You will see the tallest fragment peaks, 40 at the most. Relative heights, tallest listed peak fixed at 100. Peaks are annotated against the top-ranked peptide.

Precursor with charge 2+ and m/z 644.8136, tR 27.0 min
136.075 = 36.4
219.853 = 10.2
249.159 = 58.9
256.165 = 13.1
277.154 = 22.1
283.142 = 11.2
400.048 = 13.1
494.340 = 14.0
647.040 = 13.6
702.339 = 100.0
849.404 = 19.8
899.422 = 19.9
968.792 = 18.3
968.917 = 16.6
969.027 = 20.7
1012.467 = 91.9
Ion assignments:
imm(Y): 136.08
a2: 249.16
b2: 277.15
y6: 702.34
y7: 849.40
y8: 1012.47
Likeliest peptide: YIYFPSDEVR
Reliability: 90%
Mods: none
Theoretical neutral mass: 1287.6136 Da
Precursor mass error: -0.7 ppm

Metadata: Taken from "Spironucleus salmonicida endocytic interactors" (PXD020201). Species: Spironucleus salmonicida. Experimental condition: extract: native anti-HA co-immunoprecipitation eluate. Proteins were digested with trypsin. Instrument = Orbitrap Fusion Lumos.